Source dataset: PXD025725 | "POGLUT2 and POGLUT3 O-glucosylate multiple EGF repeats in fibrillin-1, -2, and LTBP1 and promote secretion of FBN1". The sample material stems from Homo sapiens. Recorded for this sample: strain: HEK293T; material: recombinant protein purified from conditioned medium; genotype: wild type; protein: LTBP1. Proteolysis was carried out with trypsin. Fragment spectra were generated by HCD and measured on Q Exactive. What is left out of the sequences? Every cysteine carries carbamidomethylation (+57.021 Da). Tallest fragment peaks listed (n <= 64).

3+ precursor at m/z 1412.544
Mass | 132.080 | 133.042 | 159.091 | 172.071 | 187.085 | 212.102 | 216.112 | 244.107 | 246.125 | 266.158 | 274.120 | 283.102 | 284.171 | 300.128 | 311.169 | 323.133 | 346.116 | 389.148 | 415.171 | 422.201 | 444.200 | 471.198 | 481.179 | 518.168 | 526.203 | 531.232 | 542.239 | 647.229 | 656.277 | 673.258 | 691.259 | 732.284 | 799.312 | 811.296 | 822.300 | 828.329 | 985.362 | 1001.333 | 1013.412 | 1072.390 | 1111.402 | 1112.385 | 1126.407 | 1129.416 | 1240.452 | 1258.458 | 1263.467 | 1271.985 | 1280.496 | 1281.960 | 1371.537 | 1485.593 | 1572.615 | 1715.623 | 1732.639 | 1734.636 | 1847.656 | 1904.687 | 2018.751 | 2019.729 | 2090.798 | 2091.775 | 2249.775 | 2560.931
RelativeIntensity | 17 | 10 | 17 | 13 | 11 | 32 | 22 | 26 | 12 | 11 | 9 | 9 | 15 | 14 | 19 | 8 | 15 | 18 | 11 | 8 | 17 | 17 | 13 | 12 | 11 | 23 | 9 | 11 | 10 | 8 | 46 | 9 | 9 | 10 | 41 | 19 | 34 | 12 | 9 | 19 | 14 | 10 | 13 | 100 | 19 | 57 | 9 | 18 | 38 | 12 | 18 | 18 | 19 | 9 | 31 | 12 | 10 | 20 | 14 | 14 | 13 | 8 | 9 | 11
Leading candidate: GWNGQCLDVDECLEPNVCANGDCSNLEGSYMCSCHK
Est. probability: 98%
Calculated mass: 4234.6312 Da; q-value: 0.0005; Protein: Latent-transforming growth factor beta-binding protein 1 (LTBP1, Q14766); Neutral mass: 4234.610 Da; Order not shown by the fragments: G1-W2, N3-G4, Q5-E14, P15-V17, C18-A19, H35-K36
Explained peaks: 1129.416 = y9, 1258.458 = y10, 691.259 = y5, 822.300 = y6, 1280.496 = y22^2, 985.362 = y7, 212.102 = internal-PN, 1732.639 = y14, 244.107 = b2, 531.232 = y4, 216.112 = a2, 1904.687 = y16, 1572.615 = y13, 311.169 = internal-PNV, 1072.390 = y8, 1240.452 = y10-18, 1485.593 = y12, 1271.985 = y22-17^2, 1371.537 = y11, 389.148 = internal-CLD, 471.198 = internal-PNVC, 444.200 = y3, 159.091 = imm. W, 284.171 = y2, 346.116 = internal-GQC, 300.128 = internal-NGQ, 1111.402 = y9-18, 2018.751 = y17, 172.071 = internal-NG, 246.125 = internal-CL-28, 526.203 = b5-17, 266.158 = y2-18, 415.171 = b4, 656.277 = internal-PNVCAN, 1112.385 = y9-17, 133.042 = imm. C(cam), 1847.656 = y15, 1013.412 = b9-17, 2249.775 = y19, 1715.623 = y14-17, 274.120 = internal-CL, 542.239 = internal-PNVCA, 799.312 = b7-17, 673.258 = y5-18